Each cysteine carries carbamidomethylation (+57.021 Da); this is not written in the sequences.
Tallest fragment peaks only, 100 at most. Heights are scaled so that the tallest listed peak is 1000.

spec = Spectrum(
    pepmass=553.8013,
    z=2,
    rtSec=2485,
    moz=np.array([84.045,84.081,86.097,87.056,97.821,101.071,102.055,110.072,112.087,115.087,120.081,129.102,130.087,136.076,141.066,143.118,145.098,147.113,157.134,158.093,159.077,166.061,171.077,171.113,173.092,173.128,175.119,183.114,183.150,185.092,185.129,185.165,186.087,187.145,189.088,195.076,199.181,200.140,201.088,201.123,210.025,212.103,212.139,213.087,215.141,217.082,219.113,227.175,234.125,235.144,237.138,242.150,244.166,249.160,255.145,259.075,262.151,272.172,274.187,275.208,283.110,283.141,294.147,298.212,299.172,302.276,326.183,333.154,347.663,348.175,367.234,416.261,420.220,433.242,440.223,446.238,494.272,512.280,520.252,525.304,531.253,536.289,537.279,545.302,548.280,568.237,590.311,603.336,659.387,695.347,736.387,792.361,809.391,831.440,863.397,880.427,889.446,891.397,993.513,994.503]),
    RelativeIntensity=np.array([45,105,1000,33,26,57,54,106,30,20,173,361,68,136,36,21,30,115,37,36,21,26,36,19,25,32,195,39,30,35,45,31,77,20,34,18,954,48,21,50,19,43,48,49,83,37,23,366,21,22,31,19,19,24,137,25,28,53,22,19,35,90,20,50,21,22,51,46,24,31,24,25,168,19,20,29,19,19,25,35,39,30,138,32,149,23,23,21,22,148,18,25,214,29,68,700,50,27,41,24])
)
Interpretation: LIANFQGTSR
Est. probability: 99%
Modifications: none
Formula: C48H79N15O15
Calculated mass: 1105.5880 Da
Precursor error: +0.0 ppm
Explained intensity: 62%
Cleavages seen: 8 of 9
Protein: biotin carboxylase (ACC, D7G4Z4)
Location: 553-562
Taxon: Ectocarpus siliculosus
Observed mass: 1105.588 Da
Order taken from the database: G7-T8
Peak identities: y1 at 175.12, y2 at 262.15, y4 at 420.22, y5 at 548.28, y6 at 695.35, y6++ at 348.18, y7 at 809.39, y8 at 880.43, y9 at 993.51, b2 at 227.18, b3 at 298.21, y1-NH3 at 158.09, y5-NH3 at 531.25, y7-NH3 at 792.36, y8-NH3 at 863.40, a2 at 199.18, internal GT-H2O at 141.07, internal IA-CO at 157.13, internal GT at 159.08, internal TS-H2O at 171.08, internal IA at 185.13, internal AN at 186.09, internal TS at 189.09, internal IAN at 299.17, internal ANF at 333.15, internal IANF at 446.24, immonium Q-NH3 at 84.05, immonium L/I at 86.10, immonium N at 87.06, immonium Q at 101.07, immonium R-NH3 at 112.09, immonium F at 120.08

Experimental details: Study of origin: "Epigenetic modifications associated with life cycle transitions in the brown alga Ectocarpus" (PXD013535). The sample material stems from Ectocarpus siliculosus. Sample conditions: strain: Ec32; material: histones from isolated nuclei; extract: acid-extracted histones, SDS-PAGE gel band, protease digest. The sample was digested using trypsin. The measurements used Q Exactive HF-X as the mass spectrometer and HCD for fragmentation.